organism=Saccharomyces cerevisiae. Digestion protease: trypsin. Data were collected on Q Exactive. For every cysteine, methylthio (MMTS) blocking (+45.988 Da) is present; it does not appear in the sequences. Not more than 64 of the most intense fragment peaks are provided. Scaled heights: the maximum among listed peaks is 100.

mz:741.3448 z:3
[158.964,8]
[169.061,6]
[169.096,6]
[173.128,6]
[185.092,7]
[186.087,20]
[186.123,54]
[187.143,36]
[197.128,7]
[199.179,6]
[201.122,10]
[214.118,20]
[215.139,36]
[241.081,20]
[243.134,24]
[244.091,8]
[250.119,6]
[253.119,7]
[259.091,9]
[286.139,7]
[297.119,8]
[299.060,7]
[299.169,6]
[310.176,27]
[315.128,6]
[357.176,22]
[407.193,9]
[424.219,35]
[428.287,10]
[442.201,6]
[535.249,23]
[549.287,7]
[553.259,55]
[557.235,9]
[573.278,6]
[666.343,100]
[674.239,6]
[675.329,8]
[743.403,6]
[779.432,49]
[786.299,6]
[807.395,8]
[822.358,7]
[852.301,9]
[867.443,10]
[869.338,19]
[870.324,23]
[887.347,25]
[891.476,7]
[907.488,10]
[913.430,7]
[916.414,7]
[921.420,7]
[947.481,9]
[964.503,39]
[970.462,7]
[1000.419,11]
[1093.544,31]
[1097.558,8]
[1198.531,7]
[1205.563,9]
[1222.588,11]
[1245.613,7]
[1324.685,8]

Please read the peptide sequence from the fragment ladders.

With m/z 741.3448 and charge 3+, the precursor has a neutral mass of 2221.013 Da.

We read the y series from the C-terminus, starting from water plus a proton (19.018):
y2 310.176: +291.158 = a mass that would fit K + Y
y3 424.219: +114.043 = N
y4 553.259: +129.040 = E
y5 666.343: +113.084 = L/I
y6 779.432: +113.089 = L/I
y7 907.488: +128.056 = Q
y8 964.503: +57.015 = G
y9 1093.544: +129.041 = E
y10 1222.588: +129.044 = E
What remains between the final y ion and the whole peptide (MH+)? 999.43 = a gap, not read here

b ladder, read from the N-terminal end, beginning with a proton (1.007):
b2 214.118: +213.111 = a mass that would fit G + R, or N + V
b4 442.201: +228.083 = a mass that would fit M + P, or N + N
b5 557.235: +115.034 = D
b7 786.299: +229.064 = a mass that would fit D + N
b8 887.347: +101.048 = T
b9 1000.419: +113.072 = L/I

Putting the steps together: {213.111}{228.083}D{229.064}TLEEGQLLEN{291.158}. This is not a full sequence. Any L could be I.

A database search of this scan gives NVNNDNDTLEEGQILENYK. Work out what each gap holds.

NV weighs 213.111, for the gap of 213.111.
NN weighs 228.086, for the gap of 228.083.
ND weighs 229.070, for the gap of 229.064.
YK weighs 291.158, for the gap of 291.158.
The whole peptide comes to 2221.013 Da, against 2221.013 measured.

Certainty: 0.99
Explained peaks:
- y2, 310.176
- y3, 424.219
- y4, 553.259
- y5, 666.343
- y6, 779.432
- y7, 907.488
- y8, 964.503
- y9, 1093.544
- y10, 1222.588
- b2, 214.118
- b4, 442.201
- b5, 557.235
- b7, 786.299
- b8, 887.347
- b9, 1000.419
- y3-NH3, 407.193
- y4-H2O, 535.249
- y8-NH3, 947.481
- y10-NH3, 1205.563
- b8-H2O, 869.338
- b8-NH3, 870.324
- a2, 186.123
- internal GQ, 186.087
- internal TL-CO, 187.143
- internal TL-H2O, 197.128
- internal TL, 215.139
- internal EE-H2O, 241.081
- internal LE, 243.134
- internal EN, 244.091
- internal EE, 259.091
- internal EGQ-H2O, 297.119
- internal GQI, 299.169
- internal EGQ, 315.128
- internal LEN, 357.176